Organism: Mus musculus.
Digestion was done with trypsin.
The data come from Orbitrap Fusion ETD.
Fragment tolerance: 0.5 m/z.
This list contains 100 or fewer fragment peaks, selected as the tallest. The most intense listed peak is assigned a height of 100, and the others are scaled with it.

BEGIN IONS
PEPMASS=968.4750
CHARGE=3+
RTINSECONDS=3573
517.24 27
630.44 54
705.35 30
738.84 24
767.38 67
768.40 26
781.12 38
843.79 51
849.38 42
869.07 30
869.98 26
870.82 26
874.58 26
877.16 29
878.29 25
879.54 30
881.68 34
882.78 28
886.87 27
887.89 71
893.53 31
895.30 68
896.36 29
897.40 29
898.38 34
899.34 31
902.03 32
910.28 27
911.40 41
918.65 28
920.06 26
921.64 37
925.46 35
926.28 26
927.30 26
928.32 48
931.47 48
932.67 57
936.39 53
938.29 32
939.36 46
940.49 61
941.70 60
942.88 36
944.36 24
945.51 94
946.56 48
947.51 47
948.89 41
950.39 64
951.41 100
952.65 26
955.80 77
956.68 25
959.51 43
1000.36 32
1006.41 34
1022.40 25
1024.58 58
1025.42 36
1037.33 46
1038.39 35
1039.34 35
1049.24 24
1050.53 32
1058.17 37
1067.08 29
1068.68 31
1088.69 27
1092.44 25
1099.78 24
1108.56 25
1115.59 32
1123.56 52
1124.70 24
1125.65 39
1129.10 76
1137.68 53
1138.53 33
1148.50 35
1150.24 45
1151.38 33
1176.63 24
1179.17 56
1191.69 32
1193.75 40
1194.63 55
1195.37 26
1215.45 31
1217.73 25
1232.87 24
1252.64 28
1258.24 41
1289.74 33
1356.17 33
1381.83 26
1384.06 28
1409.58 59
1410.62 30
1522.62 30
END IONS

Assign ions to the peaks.
- 517.24: y(4)
- 630.44: y(5)
- 705.35: b(12)++
- 738.84: y(12)-H2O++
- 767.38: y(6)
- 768.40: y(6) isotope
- 940.49: b(16)++
- 950.39: b(8)
- 1024.58: y(8)
- 1025.42: y(8) isotope
- 1123.56: y(9)
- 1124.70: y(9) isotope
- 1137.68: b(19)++
- 1176.63: y(19)++
- 1252.64: y(10)
- 1258.24: b(21)++
- 1409.58: b(12)
- 1410.62: b(12) isotope
- 1522.62: b(13)

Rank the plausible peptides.
- STAYERLENTEDIEEVEQHIQTIR (near certain, 99%)